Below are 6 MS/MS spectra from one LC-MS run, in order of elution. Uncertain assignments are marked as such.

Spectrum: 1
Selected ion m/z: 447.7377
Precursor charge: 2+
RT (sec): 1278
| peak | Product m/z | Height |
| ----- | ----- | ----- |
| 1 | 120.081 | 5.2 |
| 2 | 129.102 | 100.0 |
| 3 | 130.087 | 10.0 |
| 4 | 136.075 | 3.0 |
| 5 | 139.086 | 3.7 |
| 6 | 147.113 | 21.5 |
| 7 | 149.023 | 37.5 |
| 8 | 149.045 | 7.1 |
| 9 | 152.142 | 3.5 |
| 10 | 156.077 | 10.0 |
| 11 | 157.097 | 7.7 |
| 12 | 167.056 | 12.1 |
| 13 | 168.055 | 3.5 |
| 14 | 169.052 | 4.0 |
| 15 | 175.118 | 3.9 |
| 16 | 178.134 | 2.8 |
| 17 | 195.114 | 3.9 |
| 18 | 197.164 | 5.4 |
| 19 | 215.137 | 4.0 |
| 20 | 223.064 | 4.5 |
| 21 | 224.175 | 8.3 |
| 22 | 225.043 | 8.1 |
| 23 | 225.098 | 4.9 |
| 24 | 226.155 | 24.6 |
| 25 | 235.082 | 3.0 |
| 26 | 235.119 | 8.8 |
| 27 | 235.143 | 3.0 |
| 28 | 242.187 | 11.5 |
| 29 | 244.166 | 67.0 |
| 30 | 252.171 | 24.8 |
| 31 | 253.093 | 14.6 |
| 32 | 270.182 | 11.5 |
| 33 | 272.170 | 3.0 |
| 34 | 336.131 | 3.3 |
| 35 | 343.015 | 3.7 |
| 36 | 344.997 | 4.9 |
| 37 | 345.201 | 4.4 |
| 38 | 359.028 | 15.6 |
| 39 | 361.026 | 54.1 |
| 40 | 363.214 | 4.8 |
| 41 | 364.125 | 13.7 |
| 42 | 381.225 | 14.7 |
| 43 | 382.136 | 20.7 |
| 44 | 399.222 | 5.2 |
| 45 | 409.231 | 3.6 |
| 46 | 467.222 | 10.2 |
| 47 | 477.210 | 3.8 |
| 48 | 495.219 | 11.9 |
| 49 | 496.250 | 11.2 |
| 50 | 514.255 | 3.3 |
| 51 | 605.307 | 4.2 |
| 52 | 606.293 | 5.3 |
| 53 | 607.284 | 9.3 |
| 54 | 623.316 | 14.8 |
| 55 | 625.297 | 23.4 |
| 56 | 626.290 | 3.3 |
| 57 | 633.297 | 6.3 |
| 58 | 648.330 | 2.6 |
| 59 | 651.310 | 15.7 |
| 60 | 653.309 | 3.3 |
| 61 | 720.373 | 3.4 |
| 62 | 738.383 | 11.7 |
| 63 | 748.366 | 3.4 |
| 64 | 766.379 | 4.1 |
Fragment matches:
m/z 129.102: y1-H2O
m/z 130.087: y1-NH3
m/z 147.113: y1
m/z 215.137: a2
m/z 226.155: y2-H2O
m/z 244.166: y2
m/z 363.214: y3-H2O
m/z 381.225: y3
m/z 399.222: b4
m/z 496.250: y4
m/z 514.255: b5
m/z 623.316: a6
m/z 633.297: b6-H2O
m/z 651.310: b6
m/z 720.373: a7
m/z 748.366: b7
Match: [+27.9949]-LTVGDHPK, 85%; else anything else, 15%
Cleavages seen: 4 of 7
Observed mass: 893.461 Da
Order not fixed by the main ion series: L1-G4

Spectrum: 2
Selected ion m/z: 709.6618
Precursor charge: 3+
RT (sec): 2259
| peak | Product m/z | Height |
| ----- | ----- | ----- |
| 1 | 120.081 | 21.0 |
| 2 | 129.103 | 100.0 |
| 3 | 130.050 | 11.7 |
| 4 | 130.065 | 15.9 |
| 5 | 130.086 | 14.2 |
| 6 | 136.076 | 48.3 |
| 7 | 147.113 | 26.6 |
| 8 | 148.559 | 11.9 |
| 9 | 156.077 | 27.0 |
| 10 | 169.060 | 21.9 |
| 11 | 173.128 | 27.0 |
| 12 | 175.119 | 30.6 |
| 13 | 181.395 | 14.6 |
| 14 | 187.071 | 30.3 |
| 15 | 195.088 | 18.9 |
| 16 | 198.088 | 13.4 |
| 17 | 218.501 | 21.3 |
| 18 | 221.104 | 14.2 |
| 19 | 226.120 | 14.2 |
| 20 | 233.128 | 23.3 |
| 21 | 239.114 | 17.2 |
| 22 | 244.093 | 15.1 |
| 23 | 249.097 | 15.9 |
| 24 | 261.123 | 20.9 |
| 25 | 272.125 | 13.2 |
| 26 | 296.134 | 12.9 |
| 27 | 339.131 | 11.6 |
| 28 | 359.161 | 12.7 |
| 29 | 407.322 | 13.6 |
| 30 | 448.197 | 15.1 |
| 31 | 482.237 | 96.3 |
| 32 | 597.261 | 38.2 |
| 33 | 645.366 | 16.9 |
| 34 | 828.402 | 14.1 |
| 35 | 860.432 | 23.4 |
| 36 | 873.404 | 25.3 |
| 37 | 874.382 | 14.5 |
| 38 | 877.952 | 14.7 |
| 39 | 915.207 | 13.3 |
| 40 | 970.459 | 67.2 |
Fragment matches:
m/z 136.076: immonium Y
m/z 169.060: b2-H2O
m/z 175.119: y1
m/z 187.071: b2
m/z 244.093: b3
m/z 482.237: y4
m/z 597.261: y5
m/z 873.404: y7
m/z 970.459: y8
Match: EGGETSQRPSQPYIDYGSR, 90%
Cleavages seen: 7 of 18
Observed mass: 2125.964 Da
Peptide ends: one end was not made by the enzyme
Order not fixed by the main ion series: E1-G2, E4-Q11, Y13-I14, Y16-S18

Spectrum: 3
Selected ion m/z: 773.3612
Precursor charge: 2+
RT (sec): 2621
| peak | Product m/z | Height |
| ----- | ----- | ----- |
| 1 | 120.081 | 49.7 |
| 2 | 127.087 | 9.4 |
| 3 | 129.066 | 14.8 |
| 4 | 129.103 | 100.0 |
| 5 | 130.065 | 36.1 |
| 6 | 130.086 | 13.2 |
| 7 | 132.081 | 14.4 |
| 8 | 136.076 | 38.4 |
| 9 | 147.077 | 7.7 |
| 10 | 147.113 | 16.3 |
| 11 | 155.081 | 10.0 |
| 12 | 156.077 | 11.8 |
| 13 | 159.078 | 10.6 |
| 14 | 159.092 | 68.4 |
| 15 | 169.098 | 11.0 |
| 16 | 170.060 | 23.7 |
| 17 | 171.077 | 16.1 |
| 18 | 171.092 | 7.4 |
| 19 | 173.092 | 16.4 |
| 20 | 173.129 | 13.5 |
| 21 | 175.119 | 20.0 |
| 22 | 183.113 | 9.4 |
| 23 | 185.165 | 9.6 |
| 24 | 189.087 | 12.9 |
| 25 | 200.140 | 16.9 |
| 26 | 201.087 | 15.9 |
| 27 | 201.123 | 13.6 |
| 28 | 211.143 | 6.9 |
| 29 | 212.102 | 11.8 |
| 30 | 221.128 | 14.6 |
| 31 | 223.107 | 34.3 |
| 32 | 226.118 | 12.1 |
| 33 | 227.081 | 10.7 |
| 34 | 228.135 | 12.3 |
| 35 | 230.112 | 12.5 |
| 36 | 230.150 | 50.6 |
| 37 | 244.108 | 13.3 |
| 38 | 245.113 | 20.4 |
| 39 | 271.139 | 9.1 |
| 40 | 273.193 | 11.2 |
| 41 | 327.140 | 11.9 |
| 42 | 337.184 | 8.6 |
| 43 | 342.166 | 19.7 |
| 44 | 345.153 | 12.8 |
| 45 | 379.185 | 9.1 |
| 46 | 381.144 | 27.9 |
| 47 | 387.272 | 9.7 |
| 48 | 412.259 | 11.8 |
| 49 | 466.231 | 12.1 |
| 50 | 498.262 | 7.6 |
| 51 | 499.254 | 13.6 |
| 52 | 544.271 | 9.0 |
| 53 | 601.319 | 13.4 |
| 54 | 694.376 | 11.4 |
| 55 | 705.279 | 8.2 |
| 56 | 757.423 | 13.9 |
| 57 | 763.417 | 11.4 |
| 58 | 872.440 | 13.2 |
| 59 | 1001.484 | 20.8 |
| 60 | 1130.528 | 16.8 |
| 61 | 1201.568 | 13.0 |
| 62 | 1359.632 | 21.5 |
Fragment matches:
m/z 159.092: immonium W
m/z 189.087: y2-H2O
m/z 212.102: GTA-H2O internal
m/z 230.112: GTA internal
m/z 244.108: b2
m/z 327.140: b3-H2O
m/z 345.153: b3
m/z 601.319: y6
m/z 757.423: y7
m/z 872.440: y8
m/z 1001.484: y9
m/z 1130.528: y10
m/z 1201.568: y11
m/z 1359.632: y13
Match: WGTAEEDRPPSLST, 99%
Cleavages seen: 8 of 13
Observed mass: 1544.708 Da
Peptide ends: one end was not made by the enzyme
Order not fixed by the main ion series: P9-T14

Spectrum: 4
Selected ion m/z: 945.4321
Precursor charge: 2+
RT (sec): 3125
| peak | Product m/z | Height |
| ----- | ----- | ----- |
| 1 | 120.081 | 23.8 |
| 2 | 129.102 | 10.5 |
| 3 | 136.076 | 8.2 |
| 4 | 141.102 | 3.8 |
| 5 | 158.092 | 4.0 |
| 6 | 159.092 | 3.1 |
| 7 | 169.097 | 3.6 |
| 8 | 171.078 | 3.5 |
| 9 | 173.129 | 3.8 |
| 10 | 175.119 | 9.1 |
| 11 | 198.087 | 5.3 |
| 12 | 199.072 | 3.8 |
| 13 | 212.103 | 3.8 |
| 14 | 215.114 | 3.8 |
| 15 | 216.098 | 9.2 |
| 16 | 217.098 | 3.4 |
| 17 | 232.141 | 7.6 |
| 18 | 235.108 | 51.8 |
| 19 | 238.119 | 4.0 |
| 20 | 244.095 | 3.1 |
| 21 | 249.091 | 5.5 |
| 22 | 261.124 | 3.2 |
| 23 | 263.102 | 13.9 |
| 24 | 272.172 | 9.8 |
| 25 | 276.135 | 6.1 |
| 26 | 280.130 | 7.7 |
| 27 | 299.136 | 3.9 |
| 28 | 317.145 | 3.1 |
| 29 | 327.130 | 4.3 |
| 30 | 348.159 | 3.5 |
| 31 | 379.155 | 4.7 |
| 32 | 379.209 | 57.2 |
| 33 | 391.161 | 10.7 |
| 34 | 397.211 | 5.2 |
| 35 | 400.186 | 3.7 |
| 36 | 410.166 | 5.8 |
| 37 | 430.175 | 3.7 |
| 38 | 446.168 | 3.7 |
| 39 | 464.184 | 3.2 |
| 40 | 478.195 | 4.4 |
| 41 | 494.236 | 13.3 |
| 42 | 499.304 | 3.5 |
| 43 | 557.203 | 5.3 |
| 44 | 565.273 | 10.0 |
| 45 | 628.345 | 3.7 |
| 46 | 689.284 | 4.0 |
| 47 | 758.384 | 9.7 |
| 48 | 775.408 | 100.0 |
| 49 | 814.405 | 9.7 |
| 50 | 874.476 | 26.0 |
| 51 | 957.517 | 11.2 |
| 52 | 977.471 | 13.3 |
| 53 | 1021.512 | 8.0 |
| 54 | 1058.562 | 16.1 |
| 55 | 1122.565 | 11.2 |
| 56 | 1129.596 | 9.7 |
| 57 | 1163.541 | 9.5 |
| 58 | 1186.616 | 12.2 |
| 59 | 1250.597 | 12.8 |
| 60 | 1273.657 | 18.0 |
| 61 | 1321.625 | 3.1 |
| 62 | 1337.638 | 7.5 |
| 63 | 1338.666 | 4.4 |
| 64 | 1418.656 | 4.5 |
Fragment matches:
m/z 136.076: immonium Y
m/z 158.092: y1-NH3
m/z 159.092: immonium W
m/z 175.119: y1
m/z 272.172: y2
m/z 499.304: y4
m/z 628.345: y5
m/z 814.405: y7
m/z 977.471: y8
m/z 1163.541: y9
m/z 1250.597: y10
m/z 1321.625: y11
m/z 1418.656: y12
Match: LGDEGPASWYGEENLPR, 90%
Cleavages seen: 10 of 16
Observed mass: 1888.850 Da
Peptide ends: one end was not made by the enzyme
Order not fixed by the main ion series: L1-G5, G11-E12, N14-L15

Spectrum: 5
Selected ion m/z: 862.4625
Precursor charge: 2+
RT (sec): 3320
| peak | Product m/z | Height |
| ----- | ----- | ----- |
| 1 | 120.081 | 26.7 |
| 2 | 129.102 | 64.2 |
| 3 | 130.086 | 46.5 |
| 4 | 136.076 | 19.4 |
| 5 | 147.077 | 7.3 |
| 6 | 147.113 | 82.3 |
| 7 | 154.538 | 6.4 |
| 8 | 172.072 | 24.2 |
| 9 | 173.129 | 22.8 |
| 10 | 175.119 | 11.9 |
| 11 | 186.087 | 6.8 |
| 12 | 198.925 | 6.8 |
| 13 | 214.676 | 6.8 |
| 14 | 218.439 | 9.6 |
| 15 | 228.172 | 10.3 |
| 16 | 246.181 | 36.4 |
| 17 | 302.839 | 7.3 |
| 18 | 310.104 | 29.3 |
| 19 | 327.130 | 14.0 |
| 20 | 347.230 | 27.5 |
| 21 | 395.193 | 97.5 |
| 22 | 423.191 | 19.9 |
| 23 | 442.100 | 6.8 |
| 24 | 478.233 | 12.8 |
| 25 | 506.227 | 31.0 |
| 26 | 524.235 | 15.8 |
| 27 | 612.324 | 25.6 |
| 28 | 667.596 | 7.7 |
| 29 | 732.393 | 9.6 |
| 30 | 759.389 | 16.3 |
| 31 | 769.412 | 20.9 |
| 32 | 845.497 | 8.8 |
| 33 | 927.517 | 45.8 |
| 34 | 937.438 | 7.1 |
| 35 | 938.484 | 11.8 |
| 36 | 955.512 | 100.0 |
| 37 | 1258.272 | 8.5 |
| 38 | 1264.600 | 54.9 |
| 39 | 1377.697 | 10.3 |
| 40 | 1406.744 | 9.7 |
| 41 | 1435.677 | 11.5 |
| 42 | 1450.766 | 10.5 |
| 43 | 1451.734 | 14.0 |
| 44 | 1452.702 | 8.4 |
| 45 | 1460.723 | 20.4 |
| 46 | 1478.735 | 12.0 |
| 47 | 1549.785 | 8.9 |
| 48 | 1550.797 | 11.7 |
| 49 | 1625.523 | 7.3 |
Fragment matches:
m/z 120.081: immonium F
m/z 129.102: y1-H2O
m/z 130.086: y1-NH3
m/z 147.113: y1
m/z 172.072: b2
m/z 186.087: NA internal
m/z 228.172: y2-H2O
m/z 246.181: y2
m/z 310.104: PD[-18.0106]D internal
m/z 347.230: y3
m/z 423.191: PD[-18.0106]DI internal
m/z 506.227: PVPD[-18.0106]D internal
m/z 524.235: PD[-18.0106]DIT internal
m/z 612.324: b6
m/z 759.389: b7
m/z 769.412: y7
m/z 927.517: a9
m/z 938.484: b9-NH3
m/z 955.512: b9
m/z 1264.600: b12
m/z 1377.697: b13
m/z 1460.723: b14-H2O
m/z 1478.735: b14
Match: GNANVRFPVPD[-18.0106]DITVK, 45%; else GNANVRFPVPDD[-18.0106]ITVK, 45%
The fragments leave the site open.
Observed mass: 1722.910 Da

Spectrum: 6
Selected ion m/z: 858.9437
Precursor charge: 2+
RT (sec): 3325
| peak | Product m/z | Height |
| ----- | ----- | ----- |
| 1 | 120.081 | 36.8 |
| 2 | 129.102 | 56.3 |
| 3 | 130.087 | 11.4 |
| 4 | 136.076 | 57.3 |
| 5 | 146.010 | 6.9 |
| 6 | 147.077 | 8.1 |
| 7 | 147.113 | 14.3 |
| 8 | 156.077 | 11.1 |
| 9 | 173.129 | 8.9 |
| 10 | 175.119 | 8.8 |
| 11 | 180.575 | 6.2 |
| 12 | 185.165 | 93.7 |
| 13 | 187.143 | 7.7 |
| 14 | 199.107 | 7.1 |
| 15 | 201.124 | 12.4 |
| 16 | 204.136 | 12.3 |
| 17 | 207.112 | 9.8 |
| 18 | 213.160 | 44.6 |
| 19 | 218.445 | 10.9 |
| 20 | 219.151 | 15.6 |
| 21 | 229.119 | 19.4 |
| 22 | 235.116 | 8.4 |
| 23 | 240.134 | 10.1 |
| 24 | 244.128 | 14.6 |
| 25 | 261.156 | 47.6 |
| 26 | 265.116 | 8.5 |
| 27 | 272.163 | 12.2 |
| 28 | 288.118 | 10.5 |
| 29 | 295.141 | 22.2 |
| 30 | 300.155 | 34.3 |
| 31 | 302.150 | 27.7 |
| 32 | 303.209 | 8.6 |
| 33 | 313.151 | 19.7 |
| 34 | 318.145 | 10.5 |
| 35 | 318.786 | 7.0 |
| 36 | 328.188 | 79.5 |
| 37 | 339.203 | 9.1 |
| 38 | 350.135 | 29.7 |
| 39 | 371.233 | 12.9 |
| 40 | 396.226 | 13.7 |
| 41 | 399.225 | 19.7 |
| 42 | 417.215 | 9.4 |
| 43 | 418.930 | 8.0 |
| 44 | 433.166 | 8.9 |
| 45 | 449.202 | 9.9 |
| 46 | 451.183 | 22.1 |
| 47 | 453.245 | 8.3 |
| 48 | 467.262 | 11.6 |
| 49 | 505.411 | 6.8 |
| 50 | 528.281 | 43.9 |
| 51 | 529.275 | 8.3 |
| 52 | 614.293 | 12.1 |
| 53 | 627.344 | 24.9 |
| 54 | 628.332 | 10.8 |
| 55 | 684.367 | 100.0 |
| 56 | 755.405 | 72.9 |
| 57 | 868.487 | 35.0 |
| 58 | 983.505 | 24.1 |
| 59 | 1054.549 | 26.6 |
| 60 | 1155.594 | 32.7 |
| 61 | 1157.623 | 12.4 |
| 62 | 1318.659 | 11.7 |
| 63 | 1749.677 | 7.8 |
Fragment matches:
m/z 129.102: y1-H2O
m/z 130.087: y1-NH3
m/z 136.076: immonium Y
m/z 147.113: y1
m/z 185.165: a2
m/z 201.124: ID-CO internal
m/z 204.136: y2
m/z 213.160: b2
m/z 229.119: ID internal
m/z 244.128: y3-NH3
m/z 261.156: y3
m/z 265.116: YT internal
m/z 288.118: TAD internal
m/z 300.155: IDA internal
m/z 328.188: b3
m/z 350.135: DAY internal
m/z 399.225: b4
m/z 451.183: DAYT internal
m/z 528.281: y6
m/z 627.344: y7
m/z 684.367: y8
m/z 755.405: y9
m/z 868.487: y10
m/z 983.505: y11
m/z 1054.549: y12
m/z 1155.594: y13
m/z 1318.659: y14
Match: VIDAYTADLAGVD[-18.0106]GIGGK, 85%; else anything else, 15%
Cleavages seen: 14 of 17
Observed mass: 1715.873 Da
Order not fixed by the main ion series: V1-I2, D13-I15

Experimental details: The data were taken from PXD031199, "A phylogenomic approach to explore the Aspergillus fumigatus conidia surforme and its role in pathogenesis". Digestion of the proteins employed trypsin. MS used: Q Exactive HF.